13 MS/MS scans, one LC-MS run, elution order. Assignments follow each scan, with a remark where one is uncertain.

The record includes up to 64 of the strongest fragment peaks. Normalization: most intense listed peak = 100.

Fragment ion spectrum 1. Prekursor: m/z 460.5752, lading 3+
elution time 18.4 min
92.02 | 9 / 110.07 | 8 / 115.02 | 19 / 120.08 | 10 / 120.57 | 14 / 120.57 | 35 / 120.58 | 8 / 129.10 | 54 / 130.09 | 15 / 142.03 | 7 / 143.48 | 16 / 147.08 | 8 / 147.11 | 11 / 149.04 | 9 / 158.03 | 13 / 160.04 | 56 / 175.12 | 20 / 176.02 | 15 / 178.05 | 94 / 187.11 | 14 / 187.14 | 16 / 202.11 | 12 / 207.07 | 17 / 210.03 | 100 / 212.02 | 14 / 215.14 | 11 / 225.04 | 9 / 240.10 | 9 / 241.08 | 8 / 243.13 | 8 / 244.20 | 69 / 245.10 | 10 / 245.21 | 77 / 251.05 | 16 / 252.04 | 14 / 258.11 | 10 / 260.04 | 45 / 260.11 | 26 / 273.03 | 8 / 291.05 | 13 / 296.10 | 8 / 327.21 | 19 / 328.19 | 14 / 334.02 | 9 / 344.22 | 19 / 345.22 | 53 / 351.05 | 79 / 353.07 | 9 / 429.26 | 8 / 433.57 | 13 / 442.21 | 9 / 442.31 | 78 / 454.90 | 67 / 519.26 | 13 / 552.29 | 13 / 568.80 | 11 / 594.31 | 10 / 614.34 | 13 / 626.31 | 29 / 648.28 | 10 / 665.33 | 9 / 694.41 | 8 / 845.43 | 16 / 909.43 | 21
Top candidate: KDVKPM[+15.9949]SQQFR
Assignment confidence: 90%
Explained peaks: 120.08 imm F, 175.12 y1, 454.90 parent-17(3+), 519.26 y8(2+), 568.80 y9(2+), 594.31 y10-64(2+), 626.31 y10(2+), 665.33 y5, 845.43 y7-64, 909.43 y7

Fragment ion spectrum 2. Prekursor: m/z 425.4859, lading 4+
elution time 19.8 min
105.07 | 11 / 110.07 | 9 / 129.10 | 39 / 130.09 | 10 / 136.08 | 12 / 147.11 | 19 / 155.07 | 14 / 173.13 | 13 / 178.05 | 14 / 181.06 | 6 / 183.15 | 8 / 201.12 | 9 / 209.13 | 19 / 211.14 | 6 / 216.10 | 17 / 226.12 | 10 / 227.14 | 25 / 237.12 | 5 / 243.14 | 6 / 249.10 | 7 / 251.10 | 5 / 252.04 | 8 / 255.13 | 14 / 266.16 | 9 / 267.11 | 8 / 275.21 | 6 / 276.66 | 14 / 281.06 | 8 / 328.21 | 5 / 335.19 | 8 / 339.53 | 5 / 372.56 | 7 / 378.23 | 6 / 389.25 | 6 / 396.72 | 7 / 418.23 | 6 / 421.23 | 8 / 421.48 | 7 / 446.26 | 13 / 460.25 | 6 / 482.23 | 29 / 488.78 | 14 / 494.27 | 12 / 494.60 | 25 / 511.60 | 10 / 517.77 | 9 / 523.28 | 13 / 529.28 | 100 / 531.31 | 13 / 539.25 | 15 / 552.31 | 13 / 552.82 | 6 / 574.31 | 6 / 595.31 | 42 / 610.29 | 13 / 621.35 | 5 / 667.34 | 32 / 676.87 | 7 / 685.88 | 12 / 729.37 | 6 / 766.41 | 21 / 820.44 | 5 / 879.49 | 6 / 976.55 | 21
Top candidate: unknown

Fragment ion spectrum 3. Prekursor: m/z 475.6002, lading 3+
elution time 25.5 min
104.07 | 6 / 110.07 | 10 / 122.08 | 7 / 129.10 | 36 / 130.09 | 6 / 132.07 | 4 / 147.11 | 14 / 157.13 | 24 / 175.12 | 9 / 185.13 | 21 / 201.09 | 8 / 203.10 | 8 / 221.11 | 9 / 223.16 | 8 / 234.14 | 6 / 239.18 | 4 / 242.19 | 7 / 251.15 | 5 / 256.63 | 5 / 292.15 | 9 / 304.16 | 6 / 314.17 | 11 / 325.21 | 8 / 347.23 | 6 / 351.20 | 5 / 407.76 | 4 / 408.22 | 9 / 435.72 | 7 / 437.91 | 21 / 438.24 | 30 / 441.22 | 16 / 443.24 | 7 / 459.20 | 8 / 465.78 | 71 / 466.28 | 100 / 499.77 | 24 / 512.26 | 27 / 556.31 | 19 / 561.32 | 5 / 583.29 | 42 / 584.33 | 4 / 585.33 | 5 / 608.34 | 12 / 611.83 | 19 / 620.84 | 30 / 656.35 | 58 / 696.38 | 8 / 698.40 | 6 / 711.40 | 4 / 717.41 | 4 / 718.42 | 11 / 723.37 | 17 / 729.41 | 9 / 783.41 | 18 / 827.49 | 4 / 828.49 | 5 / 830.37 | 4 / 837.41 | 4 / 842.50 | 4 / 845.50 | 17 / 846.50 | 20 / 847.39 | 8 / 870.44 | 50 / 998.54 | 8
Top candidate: IAELKSSIAAHER
Assignment confidence: 99%
Explained peaks: 110.07 imm H, 157.13 a2, 175.12 y1, 185.13 b2, 201.09 internal-AE, 221.11 y3(2+), 242.19 internal-LK, 256.63 y4(2+), 292.15 y5(2+), 304.16 y2, 314.17 b3, 435.72 y8(2+), 437.91 y12(3+), 438.24 y12(3+) isotope, 441.22 y3, 499.77 y9(2+), 512.26 y4, 556.31 y10(2+), 561.32 b11(2+), 583.29 y5, 611.83 y11-18(2+), 620.84 y11(2+), 656.35 y12(2+), 696.38 y6, 711.40 b7-18, 729.41 b7, 783.41 y7, 842.50 b8, 870.44 y8, 998.54 y9

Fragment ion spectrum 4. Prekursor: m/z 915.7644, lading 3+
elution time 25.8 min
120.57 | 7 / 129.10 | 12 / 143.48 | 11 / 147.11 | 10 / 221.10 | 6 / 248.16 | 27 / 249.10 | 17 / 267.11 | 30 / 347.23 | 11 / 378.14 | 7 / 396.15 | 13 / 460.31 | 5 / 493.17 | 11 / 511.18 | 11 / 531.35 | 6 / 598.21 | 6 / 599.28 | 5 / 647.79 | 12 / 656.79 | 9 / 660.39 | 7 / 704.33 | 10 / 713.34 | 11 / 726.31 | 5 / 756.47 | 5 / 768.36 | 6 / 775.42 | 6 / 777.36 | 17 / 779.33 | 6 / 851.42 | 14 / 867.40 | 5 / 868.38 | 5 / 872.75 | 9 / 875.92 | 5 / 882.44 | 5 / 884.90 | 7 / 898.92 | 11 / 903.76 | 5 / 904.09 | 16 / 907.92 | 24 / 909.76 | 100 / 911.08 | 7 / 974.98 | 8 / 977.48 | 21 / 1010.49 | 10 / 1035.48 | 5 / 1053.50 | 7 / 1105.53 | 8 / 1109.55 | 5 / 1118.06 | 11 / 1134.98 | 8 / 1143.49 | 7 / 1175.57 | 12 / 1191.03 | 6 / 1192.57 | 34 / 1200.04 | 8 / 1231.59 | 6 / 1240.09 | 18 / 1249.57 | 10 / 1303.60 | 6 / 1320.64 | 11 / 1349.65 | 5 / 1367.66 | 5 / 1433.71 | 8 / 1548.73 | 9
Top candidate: EHEDSKAANSKDIQSQSDDEALVTK
Assignment confidence: 99%
Explained peaks: 129.10 y1-18, 147.11 y1, 248.16 y2, 249.10 b2-18, 267.11 b2, 347.23 y3, 378.14 b3-18, 396.15 b3, 460.31 y4, 493.17 b4-18, 511.18 b4, 531.35 y5, 598.21 b5, 599.28 b11(2+), 647.79 b12-18(2+), 656.79 b12(2+), 660.39 y6, 704.33 b13-18(2+), 713.34 b13(2+), 726.31 b6, 768.36 b14-18(2+), 775.42 y7, 777.36 b14(2+), 779.33 b7-18, 868.38 b8, 872.75 y24(3+), 882.44 y16(2+), 884.90 b16(2+), 909.76 parent-18(3+), 974.98 y18(2+), 977.48 y9, 1010.49 y19(2+), 1105.53 y10, 1109.55 y21-17(2+), 1118.06 y21(2+), 1134.98 b21-17(2+), 1143.49 b21(2+), 1175.57 y22(2+), 1191.03 b22-18(2+), 1192.57 y11, 1200.04 b22(2+), 1231.59 y23-17(2+), 1240.09 y23(2+), 1249.57 b23(2+), 1303.60 y12-17, 1320.64 y12, 1433.71 y13, 1548.73 y14

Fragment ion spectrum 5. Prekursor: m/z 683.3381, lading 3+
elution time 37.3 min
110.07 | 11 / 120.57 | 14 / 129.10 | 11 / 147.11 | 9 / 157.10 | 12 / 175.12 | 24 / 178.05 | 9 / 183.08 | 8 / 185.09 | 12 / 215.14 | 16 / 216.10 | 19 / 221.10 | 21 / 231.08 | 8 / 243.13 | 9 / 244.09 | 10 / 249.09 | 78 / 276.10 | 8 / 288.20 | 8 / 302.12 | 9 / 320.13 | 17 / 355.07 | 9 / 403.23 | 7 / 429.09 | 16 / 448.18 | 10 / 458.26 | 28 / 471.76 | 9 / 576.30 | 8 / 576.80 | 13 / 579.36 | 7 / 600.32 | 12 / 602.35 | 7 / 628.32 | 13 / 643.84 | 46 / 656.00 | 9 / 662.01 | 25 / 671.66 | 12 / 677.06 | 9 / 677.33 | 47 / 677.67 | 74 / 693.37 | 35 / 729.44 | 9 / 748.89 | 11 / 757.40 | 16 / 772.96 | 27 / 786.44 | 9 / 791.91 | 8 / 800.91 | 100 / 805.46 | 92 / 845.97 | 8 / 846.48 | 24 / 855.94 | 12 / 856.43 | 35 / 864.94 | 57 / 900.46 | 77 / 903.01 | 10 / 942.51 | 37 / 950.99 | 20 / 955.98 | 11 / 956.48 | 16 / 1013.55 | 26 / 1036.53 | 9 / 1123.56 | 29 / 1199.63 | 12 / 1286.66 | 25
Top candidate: M[+15.9949]TAQSQVSWAHPEYIKR
Assignment confidence: 99%
Explained peaks: 110.07 imm H, 175.12 y1, 185.09 b2-64, 216.10 internal-QS, 221.10 a2, 231.08 b2-18, 249.09 b2, 302.12 b3-18, 320.13 b3, 403.23 y6(2+), 448.18 b4, 471.76 y7(2+), 579.36 y4, 600.32 y9(2+), 643.84 y10(2+), 662.01 parent-64(3+), 677.33 parent-18(3+), 677.67 parent-17(3+), 693.37 y11(2+), 748.89 y12-17(2+), 757.40 y12(2+), 791.91 y13-18(2+), 800.91 y13(2+), 805.46 y6, 855.94 y14-18(2+), 856.43 y14-17(2+), 864.94 y14(2+), 900.46 y15(2+), 942.51 y7, 950.99 y16(2+), 1013.55 y8, 1199.63 y9, 1286.66 y10

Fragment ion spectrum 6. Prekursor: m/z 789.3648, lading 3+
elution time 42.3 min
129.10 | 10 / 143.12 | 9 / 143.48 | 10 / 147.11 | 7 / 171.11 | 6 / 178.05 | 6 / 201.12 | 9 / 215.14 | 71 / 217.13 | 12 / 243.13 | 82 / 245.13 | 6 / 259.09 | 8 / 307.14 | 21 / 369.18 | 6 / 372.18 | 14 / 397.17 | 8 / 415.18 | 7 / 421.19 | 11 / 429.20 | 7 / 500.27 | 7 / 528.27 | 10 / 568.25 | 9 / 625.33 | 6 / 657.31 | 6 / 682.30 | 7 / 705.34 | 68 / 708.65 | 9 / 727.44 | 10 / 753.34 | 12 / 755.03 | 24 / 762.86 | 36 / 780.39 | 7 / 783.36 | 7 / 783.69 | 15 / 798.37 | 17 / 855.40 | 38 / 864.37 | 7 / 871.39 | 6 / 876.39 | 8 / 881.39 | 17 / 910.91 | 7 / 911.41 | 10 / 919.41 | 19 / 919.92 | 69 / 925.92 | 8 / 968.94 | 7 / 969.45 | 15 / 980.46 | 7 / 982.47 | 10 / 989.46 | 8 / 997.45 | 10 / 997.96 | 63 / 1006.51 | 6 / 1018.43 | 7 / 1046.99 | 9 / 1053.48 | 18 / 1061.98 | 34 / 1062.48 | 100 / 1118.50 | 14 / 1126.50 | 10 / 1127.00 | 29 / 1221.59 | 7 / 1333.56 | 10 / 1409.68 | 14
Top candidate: IEEGVENADC[+57.0215]RIVQANFNC[+57.0215]K
Assignment confidence: 99%
Explained peaks: 129.10 y1-18, 147.11 y1, 215.14 a2, 243.13 b2, 259.09 internal-EE, 307.14 y2, 372.18 b3, 415.18 internal-EEGV, 421.19 y3, 429.20 b4, 500.27 a5, 528.27 b5, 568.25 y4, 625.33 y10(2+), 657.31 b6, 682.30 y5, 705.34 y11(2+), 708.65 y18(3+), 753.34 y6, 762.86 y12(2+), 783.36 parent-18(3+), 783.69 parent-17(3+), 798.37 y13(2+), 855.40 y14(2+), 864.37 y7-17, 881.39 y7, 910.91 y15-18(2+), 911.41 y15-17(2+), 919.92 y15(2+), 969.45 y16(2+), 980.46 y8, 997.96 y17(2+), 1053.48 y18-18(2+), 1062.48 y18(2+), 1118.50 y19-17(2+), 1127.00 y19(2+), 1409.68 y11

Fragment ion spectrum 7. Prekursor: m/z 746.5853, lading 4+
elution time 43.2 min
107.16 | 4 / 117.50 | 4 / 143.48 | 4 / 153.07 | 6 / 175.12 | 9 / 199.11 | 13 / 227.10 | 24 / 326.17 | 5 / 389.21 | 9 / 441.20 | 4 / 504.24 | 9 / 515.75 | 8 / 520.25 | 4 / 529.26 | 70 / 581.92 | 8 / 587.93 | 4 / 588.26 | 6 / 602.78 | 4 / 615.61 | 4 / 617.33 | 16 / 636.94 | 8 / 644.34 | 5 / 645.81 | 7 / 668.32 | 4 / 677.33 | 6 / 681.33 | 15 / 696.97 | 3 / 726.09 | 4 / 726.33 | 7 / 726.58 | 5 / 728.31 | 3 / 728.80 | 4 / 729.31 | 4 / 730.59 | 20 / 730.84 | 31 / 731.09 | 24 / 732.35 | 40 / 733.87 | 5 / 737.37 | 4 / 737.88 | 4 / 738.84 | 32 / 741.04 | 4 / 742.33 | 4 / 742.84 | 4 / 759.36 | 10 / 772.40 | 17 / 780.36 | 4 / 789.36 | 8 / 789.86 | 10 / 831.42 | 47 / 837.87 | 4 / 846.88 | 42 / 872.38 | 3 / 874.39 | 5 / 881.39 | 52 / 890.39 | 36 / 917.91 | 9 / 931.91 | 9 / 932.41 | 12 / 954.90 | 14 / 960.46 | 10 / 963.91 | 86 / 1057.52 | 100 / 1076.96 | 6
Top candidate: RALTSDDDRPYADTDSM[+15.9949]PEVDLDVDR
Assignment confidence: 99%
Explained peaks: 175.12 y1, 199.11 internal-PE-28, 227.10 internal-PE, 326.17 internal-PEV, 389.21 y3, 441.20 internal-PEVD, 504.24 y4, 515.75 b9(2+), 520.25 y9-18(2+), 529.26 y9(2+), 602.78 y10(2+), 617.33 y5, 644.34 b6, 645.81 b11(2+), 681.33 b12(2+), 730.59 parent-64(4+), 730.84 parent-64(4+) isotope, 731.09 parent-64(4+) 2nd isotope, 732.35 y6, 738.84 b13(2+), 742.33 y19(3+), 759.36 b7, 780.36 b14-18(2+), 789.36 b14(2+), 789.86 b14(2+) isotope, 831.42 y7, 837.87 b15-18(2+), 846.88 b15(2+), 874.39 b8, 881.39 b16-18(2+), 890.39 b16(2+), 954.90 b17-18(2+), 960.46 y8, 963.91 b17(2+), 1057.52 y9, 1076.96 b19(2+)

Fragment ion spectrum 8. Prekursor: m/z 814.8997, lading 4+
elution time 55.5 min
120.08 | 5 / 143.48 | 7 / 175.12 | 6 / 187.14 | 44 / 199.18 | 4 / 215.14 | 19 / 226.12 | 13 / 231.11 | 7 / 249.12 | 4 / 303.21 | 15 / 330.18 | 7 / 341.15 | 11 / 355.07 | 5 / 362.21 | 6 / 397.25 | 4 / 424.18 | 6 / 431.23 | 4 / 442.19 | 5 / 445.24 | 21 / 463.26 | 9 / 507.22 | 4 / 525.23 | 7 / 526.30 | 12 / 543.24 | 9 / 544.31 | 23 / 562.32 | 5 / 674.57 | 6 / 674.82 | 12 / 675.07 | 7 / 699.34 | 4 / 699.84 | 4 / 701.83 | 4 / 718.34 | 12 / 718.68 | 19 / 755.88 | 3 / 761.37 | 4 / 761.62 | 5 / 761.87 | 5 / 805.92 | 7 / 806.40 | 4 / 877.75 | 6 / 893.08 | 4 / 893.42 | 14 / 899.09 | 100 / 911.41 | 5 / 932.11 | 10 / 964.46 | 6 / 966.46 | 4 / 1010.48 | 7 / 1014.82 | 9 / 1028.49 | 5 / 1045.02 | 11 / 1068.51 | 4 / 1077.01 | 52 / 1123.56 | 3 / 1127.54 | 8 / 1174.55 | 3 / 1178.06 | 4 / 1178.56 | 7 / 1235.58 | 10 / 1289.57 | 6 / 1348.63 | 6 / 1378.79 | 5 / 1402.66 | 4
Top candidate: TIFTVPQDTTPGATSNDLHHLVSVM[+15.9949]C[+57.0215]DKR
Assignment confidence: 99%
Explained peaks: 120.08 imm F, 175.12 y1, 187.14 a2, 215.14 b2, 226.12 internal-PQ, 231.11 internal-FT-18, 249.12 internal-FT, 303.21 y2, 341.15 internal-PQD, 362.21 b3, 442.19 internal-PQDT, 445.24 b4-18, 463.26 b4, 543.24 internal-PQDTT, 544.31 b5-18, 562.32 b5, 699.34 y11(2+), 699.84 y11(2+) isotope, 718.34 y19(3+), 718.68 y19(3+) isotope, 755.88 y12(2+), 761.37 y27(4+), 761.62 y27(4+) isotope, 761.87 y27(4+) 2nd isotope, 899.09 y24(3+), 911.41 y7, 932.11 y25(3+), 964.46 y16(2+), 1010.48 y8, 1014.82 y27(3+), 1028.49 y18(2+), 1045.02 y19-64(2+), 1077.01 y19(2+), 1123.56 y9, 1127.54 y20(2+), 1178.06 y21(2+), 1178.56 y21(2+) isotope, 1235.58 y22(2+)

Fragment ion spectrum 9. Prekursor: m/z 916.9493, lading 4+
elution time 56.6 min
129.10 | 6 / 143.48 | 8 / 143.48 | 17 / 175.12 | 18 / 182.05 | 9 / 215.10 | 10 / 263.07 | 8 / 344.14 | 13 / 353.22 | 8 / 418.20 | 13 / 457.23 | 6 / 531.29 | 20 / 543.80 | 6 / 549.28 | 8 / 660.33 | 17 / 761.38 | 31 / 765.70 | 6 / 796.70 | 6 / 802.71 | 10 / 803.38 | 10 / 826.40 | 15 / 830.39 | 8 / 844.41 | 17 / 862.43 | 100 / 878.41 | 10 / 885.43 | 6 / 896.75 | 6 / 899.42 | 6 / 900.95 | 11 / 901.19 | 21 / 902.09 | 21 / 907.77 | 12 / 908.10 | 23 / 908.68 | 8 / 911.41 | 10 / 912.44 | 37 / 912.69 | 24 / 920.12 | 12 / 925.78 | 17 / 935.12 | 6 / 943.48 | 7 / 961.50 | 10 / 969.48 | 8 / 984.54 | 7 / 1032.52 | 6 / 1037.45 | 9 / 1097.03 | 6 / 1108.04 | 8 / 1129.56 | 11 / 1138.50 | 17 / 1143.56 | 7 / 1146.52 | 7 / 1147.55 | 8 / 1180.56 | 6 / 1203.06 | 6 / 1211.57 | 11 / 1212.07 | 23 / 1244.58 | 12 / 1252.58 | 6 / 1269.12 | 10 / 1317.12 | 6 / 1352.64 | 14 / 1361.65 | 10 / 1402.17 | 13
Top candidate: VDELKGTLQTM[+15.9949]MAENIRDNTELNAVTTELQDR
Assignment confidence: 45%
Competing matches: VDELKGTLQTMM[+15.9949]AENIRDNTELNAVTTELQDR - 45%
Explained peaks under the best match: 175.12 y1, 215.10 b2, 344.14 b3, 418.20 y3, 457.23 b4, 531.29 y4, 660.33 y5, 761.38 y6, 802.71 b21(3+), 830.39 b15-18(2+), 844.41 y7-18, 862.43 y7, 878.41 b23(3+), 900.95 parent-64(4+), 901.19 parent-64(4+) isotope, 902.09 b24(3+), 912.44 parent-18(4+), 912.69 parent-17(4+), 935.12 b25(3+), 943.48 y8-18, 961.50 y8, 984.54 b9, 1032.52 y9, 1129.56 y10-17, 1317.12 b23(2+), 1352.64 b24(2+), 1402.17 b25(2+)

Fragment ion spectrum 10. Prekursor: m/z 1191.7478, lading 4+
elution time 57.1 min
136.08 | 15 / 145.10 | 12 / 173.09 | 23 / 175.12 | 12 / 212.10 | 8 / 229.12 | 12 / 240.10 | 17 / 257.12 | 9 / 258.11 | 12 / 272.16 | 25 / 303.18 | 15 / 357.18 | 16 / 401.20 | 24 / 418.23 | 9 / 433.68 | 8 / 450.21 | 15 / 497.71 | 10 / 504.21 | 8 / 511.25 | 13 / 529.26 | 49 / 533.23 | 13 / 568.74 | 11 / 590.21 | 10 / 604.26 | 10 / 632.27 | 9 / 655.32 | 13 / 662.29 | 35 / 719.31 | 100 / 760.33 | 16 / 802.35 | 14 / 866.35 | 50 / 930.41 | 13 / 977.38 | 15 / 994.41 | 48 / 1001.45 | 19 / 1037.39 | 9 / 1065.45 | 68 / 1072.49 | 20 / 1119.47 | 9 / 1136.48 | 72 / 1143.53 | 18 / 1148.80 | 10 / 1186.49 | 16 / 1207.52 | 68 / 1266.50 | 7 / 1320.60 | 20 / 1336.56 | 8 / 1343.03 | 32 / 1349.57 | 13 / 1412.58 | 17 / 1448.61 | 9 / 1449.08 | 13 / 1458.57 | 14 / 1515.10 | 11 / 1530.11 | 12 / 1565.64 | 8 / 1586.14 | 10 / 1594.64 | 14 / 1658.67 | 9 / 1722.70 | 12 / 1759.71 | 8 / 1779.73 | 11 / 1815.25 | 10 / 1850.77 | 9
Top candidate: TAVEQPFDDDFANDYYDEDRYDPNYEQQLAAAQM[+15.9949]GPDM[+15.9949]QR
Assignment confidence: 99%
Explained peaks: 136.08 imm Y, 145.10 a2, 173.09 b2, 175.12 y1, 212.10 internal-PN, 229.12 internal-VE, 240.10 internal-EQ-18, 257.12 internal-QQ, 258.11 internal-EQ, 272.16 b3, 303.18 y2, 357.18 internal-VEQ, 401.20 b4, 433.68 y7(2+), 450.21 y3, 497.71 y8(2+), 504.21 internal-PNYE, 511.25 b5-18, 529.26 b5, 533.23 y9(2+), 568.74 y10(2+), 590.21 internal-PFDDD, 604.26 y11(2+), 632.27 internal-PNYEQ, 655.32 y6-64, 662.29 y5, 719.31 y6, 760.33 internal-PNYEQQ, 802.35 y7-64, 866.35 y7, 930.41 y8-64, 977.38 y8-17, 994.41 y8, 1001.45 y9-64, 1065.45 y9, 1072.49 y10-64, 1119.47 y10-17, 1136.48 y10, 1207.52 y11, 1320.60 y12, 1336.56 b12, 1343.03 b22(2+), 1412.58 y35(3+), 1530.11 b25(2+), 1565.64 b14, 1594.64 b26(2+), 1658.67 b27(2+), 1722.70 b28(2+), 1815.25 y30-17(2+)

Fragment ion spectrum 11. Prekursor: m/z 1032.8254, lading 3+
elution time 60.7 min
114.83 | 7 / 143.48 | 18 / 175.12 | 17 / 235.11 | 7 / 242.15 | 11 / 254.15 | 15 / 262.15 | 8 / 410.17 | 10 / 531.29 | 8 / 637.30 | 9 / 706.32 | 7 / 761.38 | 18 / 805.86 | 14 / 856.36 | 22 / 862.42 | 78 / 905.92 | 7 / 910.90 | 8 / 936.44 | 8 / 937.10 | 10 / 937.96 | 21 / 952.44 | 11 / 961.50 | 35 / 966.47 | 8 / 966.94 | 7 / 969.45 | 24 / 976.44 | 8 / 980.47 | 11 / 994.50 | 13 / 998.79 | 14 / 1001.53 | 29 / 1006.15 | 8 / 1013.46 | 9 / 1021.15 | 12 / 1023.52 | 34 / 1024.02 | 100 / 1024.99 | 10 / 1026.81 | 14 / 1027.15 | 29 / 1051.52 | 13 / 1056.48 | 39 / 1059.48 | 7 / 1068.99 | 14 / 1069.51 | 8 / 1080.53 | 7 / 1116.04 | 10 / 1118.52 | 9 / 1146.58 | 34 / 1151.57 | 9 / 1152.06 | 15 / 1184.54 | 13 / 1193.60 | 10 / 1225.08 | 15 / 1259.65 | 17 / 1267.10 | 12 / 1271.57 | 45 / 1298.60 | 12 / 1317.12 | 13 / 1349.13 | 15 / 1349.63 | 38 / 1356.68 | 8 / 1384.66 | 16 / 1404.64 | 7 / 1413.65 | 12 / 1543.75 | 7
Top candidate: GTLQTM[+15.9949]M[+15.9949]AENIRDNTELNAVTTELQDR
Assignment confidence: 99%
Explained peaks: 175.12 y1, 254.15 b3-18, 531.29 y4, 761.38 y6, 862.42 y7, 910.90 b16-17(2+), 937.96 y16(2+), 961.50 y8, 966.94 b17-18(2+), 994.50 y17(2+), 1026.81 parent-18(3+), 1027.15 parent-17(3+), 1051.52 y18(2+), 1059.48 b19-18(2+), 1116.04 y19(2+), 1146.58 y10, 1151.57 y20(2+), 1152.06 y20(2+) isotope, 1225.08 y21(2+), 1259.65 y11, 1298.60 y22(2+), 1317.12 y23-64(2+), 1349.13 y23(2+), 1349.63 y23(2+) isotope, 1404.64 y24-17(2+)

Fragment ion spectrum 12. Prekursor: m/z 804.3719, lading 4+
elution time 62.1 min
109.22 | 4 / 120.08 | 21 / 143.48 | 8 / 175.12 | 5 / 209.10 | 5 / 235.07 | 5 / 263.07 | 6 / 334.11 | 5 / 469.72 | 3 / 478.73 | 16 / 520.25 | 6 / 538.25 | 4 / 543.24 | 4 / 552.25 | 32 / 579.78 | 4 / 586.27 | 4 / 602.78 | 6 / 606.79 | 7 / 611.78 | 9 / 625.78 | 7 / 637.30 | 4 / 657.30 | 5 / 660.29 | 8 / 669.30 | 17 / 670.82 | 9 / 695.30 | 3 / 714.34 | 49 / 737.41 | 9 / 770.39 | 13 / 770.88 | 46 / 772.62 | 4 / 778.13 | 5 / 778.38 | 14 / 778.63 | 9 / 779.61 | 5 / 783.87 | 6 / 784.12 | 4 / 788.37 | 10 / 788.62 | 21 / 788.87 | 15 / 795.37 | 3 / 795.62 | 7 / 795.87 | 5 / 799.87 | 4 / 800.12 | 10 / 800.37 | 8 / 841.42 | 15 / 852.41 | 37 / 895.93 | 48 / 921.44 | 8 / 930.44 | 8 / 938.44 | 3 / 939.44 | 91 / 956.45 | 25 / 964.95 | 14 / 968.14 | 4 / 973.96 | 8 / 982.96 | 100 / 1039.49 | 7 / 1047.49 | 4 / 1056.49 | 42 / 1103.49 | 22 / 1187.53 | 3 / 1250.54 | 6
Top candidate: M[+15.9949]STLHALADM[+15.9949]FSSSYLSQSLC[+57.0215]DTFASRR
Assignment confidence: 99%
Explained peaks: 120.08 imm F, 175.12 y1, 209.10 internal-HA, 235.07 b2, 263.07 internal-DM[+15.9949], 334.11 internal-ADM[+15.9949], 469.72 b9-18(2+), 478.73 b9(2+), 543.24 b10-18(2+), 552.25 b10(2+), 586.27 b5, 606.79 y10(2+), 625.78 b11(2+), 657.30 b6, 660.29 b12-18(2+), 669.30 b12(2+), 670.82 y11(2+), 714.34 y12(2+), 737.41 y6, 770.39 b7, 770.88 y13(2+), 788.37 parent-64(4+), 788.62 parent-64(4+) isotope, 788.87 parent-64(4+) 2nd isotope, 799.87 parent-18(4+), 800.12 parent-17(4+), 800.37 parent-17(4+) isotope, 841.42 b8, 852.41 y14(2+), 895.93 y15(2+), 930.44 y16-18(2+), 938.44 b9-18, 939.44 y16(2+), 956.45 b9, 973.96 y17-18(2+), 982.96 y17(2+), 1039.49 b10-64, 1047.49 y18-18(2+), 1056.49 y18(2+), 1103.49 b10, 1187.53 y20(2+)

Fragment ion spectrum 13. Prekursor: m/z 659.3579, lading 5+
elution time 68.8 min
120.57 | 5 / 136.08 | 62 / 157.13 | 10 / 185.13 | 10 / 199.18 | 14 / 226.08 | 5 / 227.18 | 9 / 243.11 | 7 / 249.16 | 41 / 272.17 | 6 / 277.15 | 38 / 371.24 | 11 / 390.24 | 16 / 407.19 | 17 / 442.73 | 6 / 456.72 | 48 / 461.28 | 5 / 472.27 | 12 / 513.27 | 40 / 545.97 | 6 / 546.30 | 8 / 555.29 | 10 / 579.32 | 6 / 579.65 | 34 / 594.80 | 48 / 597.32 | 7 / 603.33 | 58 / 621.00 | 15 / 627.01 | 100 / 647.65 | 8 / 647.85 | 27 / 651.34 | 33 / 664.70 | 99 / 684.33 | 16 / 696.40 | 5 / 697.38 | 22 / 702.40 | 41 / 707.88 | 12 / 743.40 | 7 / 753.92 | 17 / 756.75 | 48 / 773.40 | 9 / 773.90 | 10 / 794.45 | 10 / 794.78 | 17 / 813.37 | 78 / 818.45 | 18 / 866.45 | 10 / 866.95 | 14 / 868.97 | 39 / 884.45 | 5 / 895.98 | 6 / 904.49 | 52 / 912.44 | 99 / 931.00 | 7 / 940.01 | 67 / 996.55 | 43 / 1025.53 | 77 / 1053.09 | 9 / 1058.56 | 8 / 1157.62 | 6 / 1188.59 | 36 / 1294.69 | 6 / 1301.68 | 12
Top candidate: DRPSVEEVIYLLAATELVHVDSDKNKVPR
Assignment confidence: 99%
Explained peaks: 136.08 imm Y, 157.13 internal-LA-28, 185.13 internal-LA, 199.18 internal-LL-28, 227.18 internal-LL, 249.16 internal-IY-28, 272.17 y2, 277.15 internal-IY, 371.24 y3, 390.24 internal-IYL, 407.19 b7(2+), 456.72 b8(2+), 461.28 internal-YLLA, 472.27 y8(2+), 513.27 b9(2+), 545.97 y14(3+), 546.30 y14(3+) isotope, 555.29 b5, 579.32 y10(2+), 579.65 y15(3+), 594.80 b10(2+), 603.33 y16(3+), 627.01 y17(3+), 647.85 y11(2+), 651.34 b11(2+), 664.70 y18(3+), 684.33 b6, 697.38 y12(2+), 702.40 y19(3+), 707.88 b12(2+), 743.40 b13(2+), 753.92 y13(2+), 756.75 y20(3+), 794.45 y21(3+), 794.78 y21(3+) isotope, 813.37 b7, 818.45 y14(2+), 868.97 y15(2+), 884.45 a8, 895.98 y16-17(2+), 904.49 y16(2+), 912.44 b8, 931.00 y17-18(2+), 940.01 y17(2+), 996.55 y18(2+), 1025.53 b9, 1053.09 y19(2+), 1058.56 y9, 1157.62 y10, 1188.59 b10, 1294.69 y11, 1301.68 b11

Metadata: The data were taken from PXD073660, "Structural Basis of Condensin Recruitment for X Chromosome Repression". The sample originates from Caenorhabditis elegans. Sample details: treatment: BS3 cross-linking; dose: 0.5 mM BS3; extract: in-gel trypsin digest of cross-linked bands. Digestion of the proteins employed trypsin. Instrument = Orbitrap Ascend.